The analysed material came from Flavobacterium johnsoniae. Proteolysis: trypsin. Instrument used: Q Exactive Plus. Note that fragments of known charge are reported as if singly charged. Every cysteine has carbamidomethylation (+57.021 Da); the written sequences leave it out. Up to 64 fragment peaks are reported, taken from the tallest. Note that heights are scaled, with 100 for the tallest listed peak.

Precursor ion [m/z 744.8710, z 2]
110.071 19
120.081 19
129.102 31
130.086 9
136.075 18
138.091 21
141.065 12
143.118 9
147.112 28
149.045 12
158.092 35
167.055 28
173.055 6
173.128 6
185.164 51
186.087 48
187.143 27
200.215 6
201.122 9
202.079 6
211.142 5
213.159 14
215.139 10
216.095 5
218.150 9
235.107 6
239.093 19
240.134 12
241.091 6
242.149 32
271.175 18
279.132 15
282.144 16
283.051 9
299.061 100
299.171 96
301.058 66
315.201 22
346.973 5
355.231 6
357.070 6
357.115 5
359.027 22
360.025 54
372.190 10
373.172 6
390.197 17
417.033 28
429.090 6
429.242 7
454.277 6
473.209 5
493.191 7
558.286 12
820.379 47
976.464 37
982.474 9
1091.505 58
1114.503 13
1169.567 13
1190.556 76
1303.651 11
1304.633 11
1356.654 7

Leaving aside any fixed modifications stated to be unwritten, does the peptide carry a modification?
The answer is no.

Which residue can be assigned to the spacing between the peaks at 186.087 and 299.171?
Here the gap is 113.084, a match for leucine or isoleucine (L/I) with its residue mass of 113.084.

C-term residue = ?
Lysine, K.

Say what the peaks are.
120.081  immonium F
129.102  y(1)-H2O
130.086  y(1)-NH3
147.112  y(1)
158.092  a(2)
173.055  int(DG)
185.164  int(LV-CO)
186.087  b(2)
201.122  y(2)-NH3
213.159  int(LV)
218.150  y(2)
271.175  a(3)
282.144  b(3)-NH3
299.171  b(3)
315.201  y(3)
429.242  y(4)
558.286  y(5)
820.379  y(7)
976.464  y(9)
1091.505  y(10)
1190.556  y(11)
1303.651  y(12)
1356.654  y(13)-H2O

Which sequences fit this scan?
  NALVDGVFDENPAK	very strong, 99%

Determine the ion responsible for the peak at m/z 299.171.
At m/z 299.171: b(3), corresponding to the first 3 residues (NAL), charge 1+.

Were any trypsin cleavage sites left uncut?
Zero.

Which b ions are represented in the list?
b2 and b3.